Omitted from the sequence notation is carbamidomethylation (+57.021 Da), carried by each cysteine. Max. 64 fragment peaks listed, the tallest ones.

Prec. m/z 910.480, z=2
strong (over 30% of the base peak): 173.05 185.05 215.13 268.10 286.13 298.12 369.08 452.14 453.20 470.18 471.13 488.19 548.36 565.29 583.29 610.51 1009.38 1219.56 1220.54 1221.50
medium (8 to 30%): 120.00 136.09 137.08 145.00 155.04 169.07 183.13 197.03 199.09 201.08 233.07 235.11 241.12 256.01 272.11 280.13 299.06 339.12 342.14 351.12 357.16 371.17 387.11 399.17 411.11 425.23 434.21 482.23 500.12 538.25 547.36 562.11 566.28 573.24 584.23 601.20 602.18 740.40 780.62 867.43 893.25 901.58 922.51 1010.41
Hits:
#1 TAITTLPISNMEYLSR[Label:13C(6)15N(4)], 0.99
Calculated mass: 1818.9425 Da
Explained intensity: 53%
From protein: Lysophosphatidic acid:oleoyl-CoA acyltransferase 1 (LOA1, Q06508)
Species: Saccharomyces cerevisiae
Peaks accounted for:
185.05,y1
272.11,y2
548.36,y4
922.51,y7
1009.38,y8
1219.56,y10
610.51,y10(2+)
173.05,b2
286.13,b3
387.11,b4
488.19,b5
155.04,b2-H2O
268.10,b3-H2O
369.08,b4-H2O
470.18,b5-H2O
583.29,b6-H2O
145.00,a2
573.24,a6
601.20,b6 or y10-H2O(2+)
901.58,p-H2O(2+)
136.09,imm Y
471.13,b5-H2O+i
584.23,b6-H2O+i
1010.41,y8+i
1220.54,y10+i

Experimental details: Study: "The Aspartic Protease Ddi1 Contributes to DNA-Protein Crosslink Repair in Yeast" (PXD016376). Biological source: Saccharomyces cerevisiae. The study asks whether the conserved aspartic protease Ddi1 helps repair DNA-protein crosslinks in budding yeast. Chromatin from yeast lacking WSS1 and DDI1, complemented with either wild-type DDI1 or the protease-dead ddi1-D220A and treated with hydroxyurea, was compared by SILAC proteomics. The sample: material: chromatin fraction. Proteins were proteolysed with trypsin. Instrument: Orbitrap Fusion, HCD. Fragments were measured at unit resolution, so match them within 0.5 m/z.